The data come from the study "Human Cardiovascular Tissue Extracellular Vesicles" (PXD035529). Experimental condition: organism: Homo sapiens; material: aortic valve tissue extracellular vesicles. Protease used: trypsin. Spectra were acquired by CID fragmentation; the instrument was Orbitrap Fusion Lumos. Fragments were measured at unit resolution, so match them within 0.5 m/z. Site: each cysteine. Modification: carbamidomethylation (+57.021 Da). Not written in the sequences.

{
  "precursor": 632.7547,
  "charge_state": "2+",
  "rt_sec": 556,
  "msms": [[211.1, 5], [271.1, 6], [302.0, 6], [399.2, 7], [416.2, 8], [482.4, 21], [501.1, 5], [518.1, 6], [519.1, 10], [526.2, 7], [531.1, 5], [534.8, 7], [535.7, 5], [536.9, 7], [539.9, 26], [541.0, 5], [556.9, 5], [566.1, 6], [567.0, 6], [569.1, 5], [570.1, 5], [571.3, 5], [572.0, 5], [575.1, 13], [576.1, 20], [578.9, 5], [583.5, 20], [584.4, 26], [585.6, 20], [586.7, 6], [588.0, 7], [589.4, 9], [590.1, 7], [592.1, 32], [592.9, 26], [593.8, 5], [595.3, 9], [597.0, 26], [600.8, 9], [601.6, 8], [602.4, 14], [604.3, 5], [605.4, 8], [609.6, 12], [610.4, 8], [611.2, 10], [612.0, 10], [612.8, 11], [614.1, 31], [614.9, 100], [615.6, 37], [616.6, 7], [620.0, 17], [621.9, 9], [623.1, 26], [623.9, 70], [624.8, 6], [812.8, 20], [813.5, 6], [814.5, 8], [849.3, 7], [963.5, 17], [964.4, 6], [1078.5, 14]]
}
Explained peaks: 416.2 y4, 602.4 y6 +GE, 963.5 y9 +PTM[Dioxidation], 1078.5 y10 +D, 539.9 y10 2+, 302.0 b3 +ADD, 584.4 y6-H2O, 482.4 b5-H2O or y9 2+, 623.9 prec-H2O 2+, 964.4 y9 M+1
Candidates:
1. ADDPTM[Dioxidation]GEGPDK (confidence 90%)
Theoretical neutral mass: 1263.4925 Da
Bond coverage: 4 of 11
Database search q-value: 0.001
Source protein: Syntaxin-binding protein 1 (STXBP1, P61764)
Residues: 214-225
Neutral mass: 1263.495 Da
Order not fixed by the main ion series: A1-D2, P4-M6, G7-E8, G9-K12